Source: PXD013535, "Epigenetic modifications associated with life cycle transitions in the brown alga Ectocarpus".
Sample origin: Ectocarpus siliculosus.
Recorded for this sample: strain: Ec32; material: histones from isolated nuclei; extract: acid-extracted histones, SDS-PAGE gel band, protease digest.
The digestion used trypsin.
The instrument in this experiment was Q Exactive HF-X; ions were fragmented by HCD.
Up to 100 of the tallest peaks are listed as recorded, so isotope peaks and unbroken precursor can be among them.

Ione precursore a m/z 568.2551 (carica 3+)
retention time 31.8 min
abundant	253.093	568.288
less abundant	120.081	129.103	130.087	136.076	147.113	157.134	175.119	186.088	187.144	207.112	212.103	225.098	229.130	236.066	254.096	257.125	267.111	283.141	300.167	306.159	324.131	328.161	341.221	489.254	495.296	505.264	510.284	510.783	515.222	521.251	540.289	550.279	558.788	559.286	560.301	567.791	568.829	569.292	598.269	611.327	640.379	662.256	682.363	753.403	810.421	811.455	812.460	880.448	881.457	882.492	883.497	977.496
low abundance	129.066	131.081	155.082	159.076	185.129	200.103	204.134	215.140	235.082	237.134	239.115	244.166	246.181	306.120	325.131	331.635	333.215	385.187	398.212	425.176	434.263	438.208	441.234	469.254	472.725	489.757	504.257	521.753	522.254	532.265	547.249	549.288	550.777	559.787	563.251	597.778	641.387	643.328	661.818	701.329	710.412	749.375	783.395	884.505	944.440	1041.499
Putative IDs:
1. HETFM[+15.9949]PPGM[+15.9949]THVMR - fairly confident
Modified residues: oxidation on M5 and oxidation on M9
Backbone bonds with an ion: 7 of 13
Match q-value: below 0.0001
Neutral mass: 1701.743 Da
Stretches of unproven order: H1-E2, T3-F4, P7-M9, T10-V12
Peak labels: 120.081 is immonium F | 175.119 is y1 | 239.115 is a2 | 267.111 is b2 | 306.159 is y2 | 331.635 is b5^2+ | 472.725 is y8^2+ | 489.254 is y9-CH4SO^2+ | 489.757 is y9-CH4SO^2+ isotope | 515.222 is b4 | 521.251 is y9^2+ | 521.753 is y9^2+ isotope | 522.254 is y9^2+ 2nd isotope | 643.328 is y5 | 662.256 is b5 | 783.395 is y7-CH4SO | 880.448 is y8-CH4SO | 944.440 is y8 | 977.496 is y9-CH4SO | 1041.499 is y9
Probable second peptide in the scan: DHATYLTSVK, 2+, precursor 567.79. Ions: 147.113 is y1 | 246.181 is y2 | 253.093 is b2 | 324.131 is b3 | 333.215 is y3 | 425.176 is b4 | 434.263 is y4 | 701.329 is b6 | 710.412 is y6 | 811.455 is y7 | 882.492 is y8